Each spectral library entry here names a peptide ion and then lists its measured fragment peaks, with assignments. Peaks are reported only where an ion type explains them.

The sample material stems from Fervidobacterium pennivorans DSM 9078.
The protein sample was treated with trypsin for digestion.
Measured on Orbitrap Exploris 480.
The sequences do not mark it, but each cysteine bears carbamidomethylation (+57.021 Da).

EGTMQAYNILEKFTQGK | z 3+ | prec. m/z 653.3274
120.081	68	imm(F)
129.102	98	y1-H2O
130.086	38	y1-NH3
136.075	71	imm(Y)
147.113	84	y1
169.061	24	b2-H2O
187.071	29	b2
204.134	42	y2
270.108	45	b3-H2O
288.118	28	b3
349.150	27	int(AYN)
433.241	30	y4
580.308	37	y5
589.335	19	y10++
670.864	28	y11++
706.381	48	y12++
708.403	34	y6
761.409	23	y13-H2O++
761.901	58	y13-NH3++
770.414	18	y13++
770.912	20	y13++ isotope
837.446	56	y7
950.529	100	y8
1063.618	23	y9
1177.654	28	y10
Estimated confidence: high, 99%

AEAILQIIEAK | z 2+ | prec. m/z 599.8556
129.102	65	y1-H2O
130.086	14	y1-NH3
147.112	16	y1
173.092	37	a2
201.087	47	b2
201.124	15	y2-NH3
244.129	64	a3
272.125	32	b3
701.413	12	y6
814.500	27	y7
998.609	100	y9
Estimated confidence: high, 99%

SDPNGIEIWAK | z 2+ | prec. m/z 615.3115
129.102	50	y1-H2O
130.087	19	y1-NH3
147.113	52	y1
159.091	22	imm(W)
171.113	5	int(GI)
175.071	42	a2
184.108	28	int(PN-CO)
200.139	9	y2-H2O
203.066	37	b2
212.103	72	int(PN)
218.150	52	y2
269.125	32	int(PNG)
285.156	9	int(NGI)
300.158	10	int(GIE)
382.209	13	int(PNGI)
404.229	67	y3
413.237	7	int(GIEI)
429.215	5	int(EIW)
505.277	17	y9-H2O++
505.770	38	y9-NH3++
511.249	17	int(PNGIE)
514.282	80	y9++
517.312	39	y4
624.332	14	int(PNGIEI)
628.346	11	y5-H2O
646.355	78	y5
759.443	21	y6
816.458	86	y7
913.483	19	y8-NH3
930.503	100	y8
1010.539	6	y9-NH3
1027.559	32	y9
Estimated confidence: high, 99%

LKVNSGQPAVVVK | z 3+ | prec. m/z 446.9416
129.102	100	y1-H2O
130.086	14	y1-NH3
147.113	44	y1
242.186	21	b2
246.181	26	y2
268.165	61	int(PAV)
300.180	9	b6++
301.150	7	int(VNS)
306.707	53	y6++
341.256	7	b3
345.251	26	y3
358.174	6	int(VNSG)
367.234	61	int(PAVV)
444.317	22	y4
466.303	14	int(PAVVV)
515.354	21	y5
599.354	19	b6
612.408	93	y6
727.404	9	b7
Estimated confidence: high, 99%